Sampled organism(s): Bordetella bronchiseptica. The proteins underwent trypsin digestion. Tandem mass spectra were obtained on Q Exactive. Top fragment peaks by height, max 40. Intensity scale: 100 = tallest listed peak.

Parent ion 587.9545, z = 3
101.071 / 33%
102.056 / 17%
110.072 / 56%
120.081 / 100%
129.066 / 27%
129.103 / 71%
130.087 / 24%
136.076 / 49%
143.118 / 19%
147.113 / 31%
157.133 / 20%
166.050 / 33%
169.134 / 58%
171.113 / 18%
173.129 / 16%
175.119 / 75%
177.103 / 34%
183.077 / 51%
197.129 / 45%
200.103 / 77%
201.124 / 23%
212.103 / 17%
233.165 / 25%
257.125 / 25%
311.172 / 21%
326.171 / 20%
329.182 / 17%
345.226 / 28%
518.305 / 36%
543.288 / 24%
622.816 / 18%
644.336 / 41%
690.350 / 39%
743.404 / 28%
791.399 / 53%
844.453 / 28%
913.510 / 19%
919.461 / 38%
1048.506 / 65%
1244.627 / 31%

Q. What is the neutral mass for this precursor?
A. By the relation M = (m/z − 1.00728) × 3, M is 1760.842 Da.

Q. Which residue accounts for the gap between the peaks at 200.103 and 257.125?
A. The interval measures 57.022 and matches glycine (G), residue mass 57.021.

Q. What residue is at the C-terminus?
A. Arginine, R.

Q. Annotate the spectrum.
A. 175.12 [y1], 518.31 [y4], 690.35 [y6], 791.40 [y7], 919.46 [y8], 1048.51 [y9], 1244.63 [y11], 622.82 [y11 2+], 200.10 [b2], 257.13 [b3], 183.08 [b2-NH3], 169.13 [int PV-CO], 197.13 [int PV], 212.10 [int NP], 311.17 [int NPV], 326.17 [int PVE], 101.07 [imm Q], 102.06 [imm E], 120.08 [imm F]

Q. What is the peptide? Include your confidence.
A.
1) AQGFNPVEQTGDTNKR (99%)